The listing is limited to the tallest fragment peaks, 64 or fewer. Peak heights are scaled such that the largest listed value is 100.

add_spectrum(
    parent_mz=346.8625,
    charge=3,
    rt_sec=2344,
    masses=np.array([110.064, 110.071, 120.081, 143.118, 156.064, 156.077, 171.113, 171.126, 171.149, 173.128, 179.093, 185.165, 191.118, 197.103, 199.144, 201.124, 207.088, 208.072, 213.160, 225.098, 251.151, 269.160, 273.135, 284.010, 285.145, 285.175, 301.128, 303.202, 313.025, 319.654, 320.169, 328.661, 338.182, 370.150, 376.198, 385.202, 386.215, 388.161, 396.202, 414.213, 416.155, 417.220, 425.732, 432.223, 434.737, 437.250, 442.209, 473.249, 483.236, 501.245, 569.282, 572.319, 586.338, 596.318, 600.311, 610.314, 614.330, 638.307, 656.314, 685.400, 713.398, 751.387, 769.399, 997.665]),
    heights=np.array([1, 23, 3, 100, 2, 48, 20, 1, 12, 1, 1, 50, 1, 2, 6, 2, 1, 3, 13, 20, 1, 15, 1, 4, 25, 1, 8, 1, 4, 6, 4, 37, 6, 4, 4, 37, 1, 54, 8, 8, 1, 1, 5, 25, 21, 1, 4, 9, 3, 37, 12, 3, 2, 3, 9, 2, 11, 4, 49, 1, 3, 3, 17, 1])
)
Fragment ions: y1 +H = 156.077, y2 +I = 269.160, y3 +Y = 432.223, y4 +H = 569.282, y4(2+) = 285.145, y5 +S = 656.314, y5(2+) = 328.661, y6 +L = 769.399, y6(2+) = 385.202, y7(2+) +V = 434.737, b2 +AV = 171.113, y2-H2O = 251.151, y3-H2O = 414.213, y5-H2O = 638.307, y5-H2O(2+) = 319.654, y6-H2O = 751.387, y6-H2O(2+) = 376.198, y7-H2O(2+) = 425.732, a2 = 143.118, int VV-CO = 171.149, int LS-CO = 173.128, int VL-CO = 185.165, int SH-CO = 197.103, int VV = 199.144, int LS = 201.124, int SH-H2O = 207.088, int VL = 213.160, int SH = 225.098, int HY-CO = 273.135, int HY = 301.128, int LSH-H2O = 320.169, int LSH = 338.182, int SHY-H2O = 370.150, int SHY = 388.161, int VLSH = 437.250, int LSHY = 501.245, imm H = 110.071
Candidate: AVVLSHYIH
Confidence: 99%
Mods: none
Elemental formula: C49H75N13O12
Error: -0.1 ppm
Explained intensity: 89%
Cleavages seen: 7 of 8
Taxon: Homo sapiens

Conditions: Organism(s): Homo sapiens. Which fragmentation method? HCD.